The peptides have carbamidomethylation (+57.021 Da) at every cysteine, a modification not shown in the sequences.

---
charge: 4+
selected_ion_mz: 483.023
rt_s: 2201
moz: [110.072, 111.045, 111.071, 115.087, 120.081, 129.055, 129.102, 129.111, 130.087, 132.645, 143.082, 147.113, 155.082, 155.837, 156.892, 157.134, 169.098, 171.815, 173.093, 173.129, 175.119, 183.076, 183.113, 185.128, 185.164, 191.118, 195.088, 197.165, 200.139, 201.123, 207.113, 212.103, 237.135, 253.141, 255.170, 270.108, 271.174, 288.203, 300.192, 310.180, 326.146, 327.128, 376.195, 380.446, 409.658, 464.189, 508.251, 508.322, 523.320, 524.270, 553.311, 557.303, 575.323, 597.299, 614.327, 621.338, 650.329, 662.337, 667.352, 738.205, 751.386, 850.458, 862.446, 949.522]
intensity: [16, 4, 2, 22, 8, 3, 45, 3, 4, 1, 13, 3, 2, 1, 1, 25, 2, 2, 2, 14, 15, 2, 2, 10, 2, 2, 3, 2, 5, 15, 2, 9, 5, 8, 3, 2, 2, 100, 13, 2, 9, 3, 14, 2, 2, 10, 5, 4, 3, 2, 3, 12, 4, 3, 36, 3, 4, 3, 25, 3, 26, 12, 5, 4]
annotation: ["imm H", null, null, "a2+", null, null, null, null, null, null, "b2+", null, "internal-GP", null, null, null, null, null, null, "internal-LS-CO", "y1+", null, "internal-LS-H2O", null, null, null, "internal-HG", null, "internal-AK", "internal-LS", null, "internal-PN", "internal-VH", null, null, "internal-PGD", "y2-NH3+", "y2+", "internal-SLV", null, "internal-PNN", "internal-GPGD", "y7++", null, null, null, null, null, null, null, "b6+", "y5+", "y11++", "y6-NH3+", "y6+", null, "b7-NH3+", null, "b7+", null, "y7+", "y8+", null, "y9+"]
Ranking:
1. AAAKPNNLSLVVHGPGDLR (confidence 99%)
PTMs: none; Molecular formula: C84H141N27O25; Calculated mass: 1928.0592 Da; From protein: Sorbitol dehydrogenase (SORD, Q00796); Organism: Homo sapiens; Order not shown by the fragments: A3-N6, S9-L10, P15-D17

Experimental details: The sample derives from Homo sapiens. Fragmentation: HCD.